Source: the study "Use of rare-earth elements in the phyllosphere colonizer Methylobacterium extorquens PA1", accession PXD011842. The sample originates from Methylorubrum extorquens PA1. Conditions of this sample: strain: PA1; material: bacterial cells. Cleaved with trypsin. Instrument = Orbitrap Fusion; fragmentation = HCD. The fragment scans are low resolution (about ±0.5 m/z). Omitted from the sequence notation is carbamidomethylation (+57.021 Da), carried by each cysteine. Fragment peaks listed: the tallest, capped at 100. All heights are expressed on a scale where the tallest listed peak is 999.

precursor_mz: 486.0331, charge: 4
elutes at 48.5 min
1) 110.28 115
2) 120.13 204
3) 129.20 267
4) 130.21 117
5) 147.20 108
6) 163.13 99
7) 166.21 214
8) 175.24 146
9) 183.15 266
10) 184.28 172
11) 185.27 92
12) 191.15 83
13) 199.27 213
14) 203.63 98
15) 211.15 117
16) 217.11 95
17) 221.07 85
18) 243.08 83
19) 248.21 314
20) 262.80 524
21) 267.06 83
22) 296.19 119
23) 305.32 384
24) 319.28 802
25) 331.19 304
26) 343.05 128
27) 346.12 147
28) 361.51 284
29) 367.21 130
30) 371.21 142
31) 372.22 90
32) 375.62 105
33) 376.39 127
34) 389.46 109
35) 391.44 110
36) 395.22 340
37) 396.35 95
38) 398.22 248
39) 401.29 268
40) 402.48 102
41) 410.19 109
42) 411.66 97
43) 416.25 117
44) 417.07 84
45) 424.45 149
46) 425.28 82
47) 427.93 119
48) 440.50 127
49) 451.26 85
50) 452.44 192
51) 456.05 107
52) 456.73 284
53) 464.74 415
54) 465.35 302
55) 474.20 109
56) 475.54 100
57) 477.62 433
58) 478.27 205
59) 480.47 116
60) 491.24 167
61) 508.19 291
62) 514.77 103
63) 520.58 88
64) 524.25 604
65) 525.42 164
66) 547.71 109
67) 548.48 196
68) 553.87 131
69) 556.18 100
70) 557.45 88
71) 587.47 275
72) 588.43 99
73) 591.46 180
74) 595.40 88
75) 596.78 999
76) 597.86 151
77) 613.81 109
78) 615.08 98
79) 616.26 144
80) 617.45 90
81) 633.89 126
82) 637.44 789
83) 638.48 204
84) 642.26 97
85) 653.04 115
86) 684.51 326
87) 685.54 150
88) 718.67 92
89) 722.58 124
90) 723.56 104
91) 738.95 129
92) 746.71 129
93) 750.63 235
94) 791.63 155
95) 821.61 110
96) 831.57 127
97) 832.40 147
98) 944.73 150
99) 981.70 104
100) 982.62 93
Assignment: RTHELIPLCHPLLITK (very high)
Formula: C88H149N25O22S
Error: +0.2 ppm
Explained intensity: 35%
Bond coverage: 11 of 15
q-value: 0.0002
Species: Methylorubrum extorquens
Order not fixed by the main ion series: R1-H3
Peak labels: a1 or y1-H2O 129.20; y1 147.20; y2 248.21; b4 2+ 262.80; b5 2+ 319.28; b3 395.22; b3 isotope 396.35; b7 2+ 424.45; b4 524.25; b4 isotope 525.42; y5 587.47; y5 isotope 588.43; y10 2+ 596.78; b5 637.44; b5 isotope 638.48; y11 2+ 653.04; y6 684.51; y6 isotope 685.54; y7 821.61; y8 981.70